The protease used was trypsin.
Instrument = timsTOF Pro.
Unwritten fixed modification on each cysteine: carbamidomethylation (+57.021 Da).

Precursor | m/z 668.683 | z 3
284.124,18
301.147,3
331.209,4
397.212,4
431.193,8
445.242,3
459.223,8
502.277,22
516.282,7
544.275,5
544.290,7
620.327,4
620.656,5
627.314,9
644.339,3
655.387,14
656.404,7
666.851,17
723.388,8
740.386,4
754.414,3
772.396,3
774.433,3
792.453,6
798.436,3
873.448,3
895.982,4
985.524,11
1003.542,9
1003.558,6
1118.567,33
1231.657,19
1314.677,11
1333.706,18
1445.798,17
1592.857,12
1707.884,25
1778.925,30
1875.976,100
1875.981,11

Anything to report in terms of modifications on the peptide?
The answer is no.

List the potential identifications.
{"GAPADFLTLDPNHPNLVGR": "firm"}

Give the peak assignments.
m/z 284.124: int. PAD
m/z 331.209: y3
m/z 431.193: int. PADF
m/z 445.242: y8-17^2
m/z 502.277: y9^2
m/z 544.275: int. PADFL
m/z 655.387: y6
m/z 666.851: y12^2
m/z 723.388: y13^2
m/z 792.453: y7
m/z 1003.542: y9
m/z 1118.567: y10
m/z 1231.657: y11
m/z 1314.677: y12-18
m/z 1445.798: y13
m/z 1592.857: y14
m/z 1707.884: y15
m/z 1778.925: y16
m/z 1875.976: y17

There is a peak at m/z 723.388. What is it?
The ion y13^2 gives the peak at m/z 723.388; it corresponds to the last 13 residues (LTLDPNHPNLVGR), charge 2+.